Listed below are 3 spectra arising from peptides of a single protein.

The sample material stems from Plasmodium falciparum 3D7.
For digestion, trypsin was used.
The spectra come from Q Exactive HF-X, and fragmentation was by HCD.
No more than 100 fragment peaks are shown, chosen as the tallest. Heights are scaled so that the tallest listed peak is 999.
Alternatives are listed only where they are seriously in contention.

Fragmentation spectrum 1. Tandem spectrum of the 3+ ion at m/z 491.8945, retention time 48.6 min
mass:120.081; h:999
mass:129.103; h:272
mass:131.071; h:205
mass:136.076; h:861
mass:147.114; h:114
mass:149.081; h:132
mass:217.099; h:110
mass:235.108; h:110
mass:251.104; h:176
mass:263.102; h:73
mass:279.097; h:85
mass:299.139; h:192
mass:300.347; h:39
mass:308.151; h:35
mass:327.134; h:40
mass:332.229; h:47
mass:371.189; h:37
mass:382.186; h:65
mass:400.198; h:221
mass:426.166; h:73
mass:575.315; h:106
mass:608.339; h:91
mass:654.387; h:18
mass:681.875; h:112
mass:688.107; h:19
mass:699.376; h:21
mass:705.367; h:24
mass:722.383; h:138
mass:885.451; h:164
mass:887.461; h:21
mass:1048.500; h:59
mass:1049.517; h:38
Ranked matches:
- FDYYYFNEGKK, 99%
Annotation: 147.11 (y1), 332.23 (y3), 575.32 (y5), 722.38 (y6), 885.45 (y7), 1048.50 (y8), 263.10 (b2), 426.17 (b3), 129.10 (y1-H2O), 235.11 (a2), 251.10 (internal-DY-CO), 279.10 (internal-DY), 299.14 (internal-YY-CO), 327.13 (internal-YY), 120.08 (imm. F), 136.08 (imm. Y)

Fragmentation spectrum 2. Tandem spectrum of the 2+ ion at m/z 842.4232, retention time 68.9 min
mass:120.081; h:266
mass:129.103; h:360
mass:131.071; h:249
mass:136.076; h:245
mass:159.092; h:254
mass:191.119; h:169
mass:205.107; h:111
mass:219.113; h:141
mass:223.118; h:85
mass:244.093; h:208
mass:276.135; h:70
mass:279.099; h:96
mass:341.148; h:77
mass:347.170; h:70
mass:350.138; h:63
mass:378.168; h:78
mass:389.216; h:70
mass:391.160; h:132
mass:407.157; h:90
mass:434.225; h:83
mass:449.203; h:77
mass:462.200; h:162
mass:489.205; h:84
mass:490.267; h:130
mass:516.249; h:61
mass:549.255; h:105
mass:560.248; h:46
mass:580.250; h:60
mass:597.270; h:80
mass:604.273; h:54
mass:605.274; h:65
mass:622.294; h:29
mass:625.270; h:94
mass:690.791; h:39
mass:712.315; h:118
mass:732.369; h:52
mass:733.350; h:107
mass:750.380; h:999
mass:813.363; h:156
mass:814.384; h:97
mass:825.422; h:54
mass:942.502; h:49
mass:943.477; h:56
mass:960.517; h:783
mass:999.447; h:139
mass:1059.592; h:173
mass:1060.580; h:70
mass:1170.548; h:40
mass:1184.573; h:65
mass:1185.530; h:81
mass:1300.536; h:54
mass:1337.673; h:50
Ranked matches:
- AFQDYVPIPYTNQK, 99%
Annotation: 389.22 (y3), 490.27 (y4), 750.38 (y6), 960.52 (y8), 1059.59 (y9), 1337.67 (y11), 219.11 (b2), 347.17 (b3), 462.20 (b4), 625.27 (b5), 129.10 (y1-H2O), 732.37 (y6-H2O), 733.35 (y6-NH3), 942.50 (y8-H2O), 943.48 (y8-NH3), 191.12 (a2), 597.27 (a5), 244.09 (internal-QD), 276.14 (internal-FQ), 279.10 (internal-DY), 378.17 (internal-DYV), 391.16 (internal-FQD), 407.16 (internal-QDY), 604.27 (internal-PYTNQ), 120.08 (imm. F), 136.08 (imm. Y)

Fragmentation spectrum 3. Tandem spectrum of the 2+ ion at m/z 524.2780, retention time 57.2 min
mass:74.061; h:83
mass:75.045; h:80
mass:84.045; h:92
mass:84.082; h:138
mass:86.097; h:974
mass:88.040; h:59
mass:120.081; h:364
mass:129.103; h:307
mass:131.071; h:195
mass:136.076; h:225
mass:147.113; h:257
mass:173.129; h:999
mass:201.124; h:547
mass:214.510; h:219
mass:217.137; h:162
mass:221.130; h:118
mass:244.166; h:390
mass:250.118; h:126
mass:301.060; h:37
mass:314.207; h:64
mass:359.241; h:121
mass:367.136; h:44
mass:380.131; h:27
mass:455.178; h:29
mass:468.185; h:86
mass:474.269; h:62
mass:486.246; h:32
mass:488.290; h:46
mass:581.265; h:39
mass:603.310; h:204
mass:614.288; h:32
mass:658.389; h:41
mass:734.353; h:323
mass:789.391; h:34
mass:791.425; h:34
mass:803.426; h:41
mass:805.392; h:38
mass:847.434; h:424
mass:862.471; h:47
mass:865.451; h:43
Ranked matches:
- SILMEDLAR, 98%
Annotation: 359.24 (y3), 474.27 (y4), 603.31 (y5), 734.35 (y6), 847.43 (y7), 201.12 (b2), 314.21 (b3), 173.13 (a2), 84.05 (imm. E-H2O), 86.10 (imm. L/I), 88.04 (imm. D)

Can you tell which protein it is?
Mitochondrial-processing peptidase subunit alpha, putative (PF3D7_0523100, Q8I3N3).

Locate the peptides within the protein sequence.
FDYYYFNEGKK (63-73), AFQDYVPIPYTNQK (305-318), SILMEDLAR (464-472).

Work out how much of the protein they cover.
6% (34 of 534 residues).